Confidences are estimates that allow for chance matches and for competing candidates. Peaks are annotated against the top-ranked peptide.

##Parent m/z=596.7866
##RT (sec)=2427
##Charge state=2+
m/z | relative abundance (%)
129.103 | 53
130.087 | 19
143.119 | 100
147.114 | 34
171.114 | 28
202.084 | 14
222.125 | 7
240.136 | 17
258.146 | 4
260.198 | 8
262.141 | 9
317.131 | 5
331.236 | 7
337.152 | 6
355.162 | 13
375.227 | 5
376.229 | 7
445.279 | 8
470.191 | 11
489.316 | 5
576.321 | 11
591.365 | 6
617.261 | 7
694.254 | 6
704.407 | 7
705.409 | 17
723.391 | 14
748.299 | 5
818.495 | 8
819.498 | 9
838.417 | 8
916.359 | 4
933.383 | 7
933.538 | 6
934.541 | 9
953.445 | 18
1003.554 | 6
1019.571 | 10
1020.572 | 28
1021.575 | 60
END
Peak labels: [(147.114, "y1+"), (260.198, "y2+"), (331.236, "y3+"), (445.279, "y4+"), (576.321, "y5+"), (723.391, "y6+"), (838.417, "y7+"), (953.445, "y8+"), (240.136, "b2+"), (355.162, "b3+"), (470.191, "b4+"), (617.261, "b5+"), (748.299, "b6+"), (933.383, "b8+"), (129.103, "y1-H2O+"), (130.087, "y1-NH3+"), (222.125, "b2-H2O+"), (337.152, "b3-H2O+"), (916.359, "b8-NH3+"), (317.131, "MNA internal")]
Assignment: (-17.03)-QKDDFMNAIK
Confidence: 0.99
Lower-ranked matches: -
PTMs: cyclisation to pyroglutamate on the N-terminus; Elemental formula: C52H81N13O17S; Matched intensity: 43%; Cleavages seen: 8 of 9; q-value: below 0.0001; Measured neutral mass: 1191.559 Da; Residues the ladder does not order: Q1-K2

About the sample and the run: Proteolysis: trypsin. These are HCD spectra acquired on Orbitrap Exploris 480.